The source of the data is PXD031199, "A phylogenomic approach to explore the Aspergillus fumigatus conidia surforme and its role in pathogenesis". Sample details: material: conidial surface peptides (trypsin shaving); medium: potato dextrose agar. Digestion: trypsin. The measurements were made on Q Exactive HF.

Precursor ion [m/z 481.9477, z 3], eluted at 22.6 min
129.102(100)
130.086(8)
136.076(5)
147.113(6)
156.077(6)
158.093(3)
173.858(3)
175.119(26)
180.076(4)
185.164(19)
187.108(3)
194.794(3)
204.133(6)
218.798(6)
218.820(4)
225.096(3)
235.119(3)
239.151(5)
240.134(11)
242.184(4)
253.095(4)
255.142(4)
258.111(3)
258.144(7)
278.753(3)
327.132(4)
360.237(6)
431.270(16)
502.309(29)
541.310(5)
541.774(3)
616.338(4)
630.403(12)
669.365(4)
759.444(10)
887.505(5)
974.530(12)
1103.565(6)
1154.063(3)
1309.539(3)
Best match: VLKESQEKAAGKR (prob. 99%)
Modified residues: none
Elemental formula: C61H110N20O20
Monoisotopic mass: 1442.8205 Da
Precursor mass error: +0.5 ppm
Bond coverage: 10 of 12
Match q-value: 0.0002
Residues the ladder does not order: V1-L2, G11-K12
Peak labels:
129.102(100) "n/a"
130.086(8) "n/a"
136.076(5) "n/a"
147.113(6) "n/a"
156.077(6) "n/a"
158.093(3) "y1-NH3"
173.858(3) "n/a"
175.119(26) "y1"
180.076(4) "n/a"
185.164(19) "a2"
187.108(3) "n/a"
194.794(3) "n/a"
204.133(6) "n/a"
218.798(6) "n/a"
218.820(4) "n/a"
225.096(3) "n/a"
235.119(3) "n/a"
239.151(5) "n/a"
240.134(11) "n/a"
242.184(4) "n/a"
253.095(4) "n/a"
255.142(4) "n/a"
258.111(3) "n/a"
258.144(7) "n/a"
278.753(3) "n/a"
327.132(4) "n/a"
360.237(6) "y3"
431.270(16) "y4"
502.309(29) "y5"
541.310(5) "n/a"
541.774(3) "n/a"
616.338(4) "y11^2+"
630.403(12) "y6"
669.365(4) "n/a"
759.444(10) "y7"
887.505(5) "y8"
974.530(12) "y9"
1103.565(6) "y10"
1154.063(3) "n/a"
1309.539(3) "n/a"